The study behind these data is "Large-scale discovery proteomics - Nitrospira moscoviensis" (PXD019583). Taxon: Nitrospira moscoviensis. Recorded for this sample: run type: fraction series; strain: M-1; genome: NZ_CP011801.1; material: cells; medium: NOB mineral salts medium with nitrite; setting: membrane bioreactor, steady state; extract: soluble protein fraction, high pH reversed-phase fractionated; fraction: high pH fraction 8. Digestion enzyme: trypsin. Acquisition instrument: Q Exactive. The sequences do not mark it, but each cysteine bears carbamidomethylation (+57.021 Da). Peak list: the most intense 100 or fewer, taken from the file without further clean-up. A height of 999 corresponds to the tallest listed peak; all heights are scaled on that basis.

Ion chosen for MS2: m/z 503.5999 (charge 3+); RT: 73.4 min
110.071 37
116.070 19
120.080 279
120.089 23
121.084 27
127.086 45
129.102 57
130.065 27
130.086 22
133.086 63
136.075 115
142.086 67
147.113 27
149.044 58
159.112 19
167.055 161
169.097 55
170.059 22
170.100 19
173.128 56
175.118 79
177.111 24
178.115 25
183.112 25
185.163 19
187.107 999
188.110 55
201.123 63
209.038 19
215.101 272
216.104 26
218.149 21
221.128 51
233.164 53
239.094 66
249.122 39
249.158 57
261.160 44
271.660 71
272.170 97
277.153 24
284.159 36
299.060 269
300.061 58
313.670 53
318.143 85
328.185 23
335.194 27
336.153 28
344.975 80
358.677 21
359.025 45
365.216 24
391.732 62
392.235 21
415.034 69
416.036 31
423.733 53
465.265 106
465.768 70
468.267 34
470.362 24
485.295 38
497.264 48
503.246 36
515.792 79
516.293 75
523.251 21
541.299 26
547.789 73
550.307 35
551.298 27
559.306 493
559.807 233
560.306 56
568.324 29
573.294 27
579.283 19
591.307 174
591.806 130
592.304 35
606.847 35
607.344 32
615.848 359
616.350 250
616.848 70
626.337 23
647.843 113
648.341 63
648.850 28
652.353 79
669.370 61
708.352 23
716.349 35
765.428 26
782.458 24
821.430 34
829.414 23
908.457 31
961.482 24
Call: DVISTFLTM(ox)GRPR (0.99)
Calculated monoisotopic mass: 1507.7817 Da; Error: -2.5 ppm; Share of listed intensity explained: 63%; Backbone bonds with an ion: 8 of 12; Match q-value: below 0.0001; Protein match: Response regulator, LuxR family (NITMOv2_4038, A0A0K2GIJ7); Organism: Nitrospira moscoviensis; Neutral mass: 1507.778 Da; Residues the ladder does not order: D1-V2, L7-M9, G10-R11
Peak labels: imm(F) 120.080, imm(F) isotope 121.084, y1 175.118, a2 187.107, a2 isotope 188.110, b2 215.101, b2 isotope 216.104, y2 272.170, int STF-H2O 318.143, b3 328.185, int STF 336.153, y6-NH3 2+ 358.677, y7-CH4SO 2+ 391.732, y7-CH4SO 2+ isotope 392.235, y7 2+ 423.733, y8-CH4SO 2+ 465.265, y8-CH4SO 2+ isotope 465.768, y4-NH3 468.267, y4 485.295, y8 2+ 497.264, y9-CH4SO 2+ 515.792, y9-CH4SO 2+ isotope 516.293, y9 2+ 547.789, y10-CH4SO 2+ 559.306, y10-CH4SO 2+ isotope 559.807, y10-CH4SO 2+ 2nd isotope 560.306, y10 2+ 591.307, y10 2+ isotope 591.806, y10 2+ 2nd isotope 592.304, y11-CH4SO 2+ 615.848, y11-CH4SO 2+ isotope 616.350, y11-CH4SO 2+ 2nd isotope 616.848, y11 2+ 647.843, y11 2+ isotope 648.341, y6-CH4SO 669.370, y6-NH3 716.349, y7-CH4SO 782.458